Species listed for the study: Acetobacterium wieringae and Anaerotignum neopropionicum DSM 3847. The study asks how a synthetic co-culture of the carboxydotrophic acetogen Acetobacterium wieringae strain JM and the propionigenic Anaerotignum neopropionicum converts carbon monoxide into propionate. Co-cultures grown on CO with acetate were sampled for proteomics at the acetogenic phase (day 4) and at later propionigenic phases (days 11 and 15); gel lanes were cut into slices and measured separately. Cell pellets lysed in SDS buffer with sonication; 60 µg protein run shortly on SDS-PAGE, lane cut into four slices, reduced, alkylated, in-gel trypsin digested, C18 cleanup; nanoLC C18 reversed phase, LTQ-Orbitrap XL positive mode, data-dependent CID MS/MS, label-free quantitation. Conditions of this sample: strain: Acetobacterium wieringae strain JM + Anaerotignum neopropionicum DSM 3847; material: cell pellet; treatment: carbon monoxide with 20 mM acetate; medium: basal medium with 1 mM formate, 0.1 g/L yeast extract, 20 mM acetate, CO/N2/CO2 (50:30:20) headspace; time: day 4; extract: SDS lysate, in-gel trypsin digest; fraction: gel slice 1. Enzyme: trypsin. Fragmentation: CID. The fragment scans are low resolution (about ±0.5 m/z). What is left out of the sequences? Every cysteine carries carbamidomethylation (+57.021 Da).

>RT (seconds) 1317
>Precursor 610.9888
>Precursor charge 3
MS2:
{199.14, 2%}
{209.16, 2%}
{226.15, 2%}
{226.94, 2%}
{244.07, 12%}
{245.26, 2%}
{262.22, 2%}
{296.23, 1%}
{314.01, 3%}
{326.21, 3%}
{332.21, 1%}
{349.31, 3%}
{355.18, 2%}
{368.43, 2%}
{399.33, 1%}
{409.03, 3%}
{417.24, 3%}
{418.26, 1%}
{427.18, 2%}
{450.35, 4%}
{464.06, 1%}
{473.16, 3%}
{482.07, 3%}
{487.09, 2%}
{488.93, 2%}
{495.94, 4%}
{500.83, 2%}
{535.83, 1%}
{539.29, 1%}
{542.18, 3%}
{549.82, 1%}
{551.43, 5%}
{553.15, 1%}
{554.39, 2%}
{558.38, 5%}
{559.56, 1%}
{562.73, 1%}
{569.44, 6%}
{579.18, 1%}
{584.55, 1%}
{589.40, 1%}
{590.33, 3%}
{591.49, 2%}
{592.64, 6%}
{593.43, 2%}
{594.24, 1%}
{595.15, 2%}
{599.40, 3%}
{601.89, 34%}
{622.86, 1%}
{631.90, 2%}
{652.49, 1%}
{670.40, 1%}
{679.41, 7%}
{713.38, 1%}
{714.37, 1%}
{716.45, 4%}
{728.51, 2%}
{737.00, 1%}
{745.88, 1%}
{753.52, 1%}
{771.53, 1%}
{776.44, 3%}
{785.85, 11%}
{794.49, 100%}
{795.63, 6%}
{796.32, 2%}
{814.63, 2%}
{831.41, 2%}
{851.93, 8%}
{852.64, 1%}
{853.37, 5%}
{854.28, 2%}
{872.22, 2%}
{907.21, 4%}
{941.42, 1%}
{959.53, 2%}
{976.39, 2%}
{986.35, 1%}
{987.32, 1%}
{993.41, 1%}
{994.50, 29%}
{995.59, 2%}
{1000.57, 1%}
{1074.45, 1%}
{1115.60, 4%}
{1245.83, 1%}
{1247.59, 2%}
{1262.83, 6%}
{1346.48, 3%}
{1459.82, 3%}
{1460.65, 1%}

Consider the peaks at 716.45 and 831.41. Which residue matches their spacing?
The gap amounts to 114.96; the matching residue is aspartate (D) at residue mass 115.03.

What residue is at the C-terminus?
Lysine, K.

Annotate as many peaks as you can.
794.49 [b14^2], 244.07 [y2], 785.85 [b14-H2O^2 or b14-NH3^2], 851.93 [y15^2], 569.44 [y5], 1262.83 [b11], 558.38 [b10^2], 1115.60 [b10], 716.45 [y6], 831.41 [y7], 631.90 [b11^2]

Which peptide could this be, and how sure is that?
KIVKDETGEDFPLDPK (firm, 99%)